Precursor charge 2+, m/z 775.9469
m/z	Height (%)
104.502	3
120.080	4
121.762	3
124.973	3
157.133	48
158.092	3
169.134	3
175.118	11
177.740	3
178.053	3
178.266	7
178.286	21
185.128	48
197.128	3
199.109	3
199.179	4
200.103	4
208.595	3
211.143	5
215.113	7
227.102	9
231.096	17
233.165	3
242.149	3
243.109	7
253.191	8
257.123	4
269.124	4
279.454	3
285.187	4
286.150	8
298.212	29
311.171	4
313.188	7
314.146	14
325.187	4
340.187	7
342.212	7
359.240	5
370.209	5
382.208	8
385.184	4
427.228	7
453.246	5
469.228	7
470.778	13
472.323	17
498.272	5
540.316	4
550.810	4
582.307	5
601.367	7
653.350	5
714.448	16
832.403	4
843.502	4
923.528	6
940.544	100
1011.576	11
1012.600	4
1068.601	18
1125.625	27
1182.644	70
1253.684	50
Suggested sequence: ALIAGGGAPEIELALR
Certainty: 99%
Mods: none | Formula: C69H119N19O21 | Calculated monoisotopic mass: 1549.8828 Da | Mass error: -2.3 ppm | Explained intensity: 73% | From protein: T-complex protein 1 subunit delta (CCT4, P50991) | Location: 420-435 | Observed mass: 1549.879 Da | Residues the ladder does not order: A1-L2, A14-L15
Peak assignments: 157.13 a2 | 158.09 y1-NH3 | 175.12 y1 | 185.13 b2 | 199.11 int. PE-CO | 227.10 int. PE | 242.15 int. IAG | 243.11 int. AGGG | 298.21 b3 | 340.19 int. PEI | 342.21 y3-NH3 | 359.24 y3 | 469.23 int. PEIE | 470.78 y8^2 | 472.32 y4 | 540.32 b7 | 601.37 y5 | 653.35 int. PEIELA | 714.45 y6 | 843.50 y7 | 923.53 y8-NH3 | 940.54 y8 | 1011.58 y9 | 1068.60 y10 | 1125.63 y11 | 1182.64 y12 | 1253.68 y13

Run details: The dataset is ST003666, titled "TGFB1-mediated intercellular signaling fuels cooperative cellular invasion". Sampled organism(s): Homo sapiens. Conditions of this sample: material: conditioned medium; strain: leader subpopulation. Proteins were digested with trypsin. Fragmentation by HCD; spectra measured on Thermo Orbitrap Fusion Lumos Tribrid.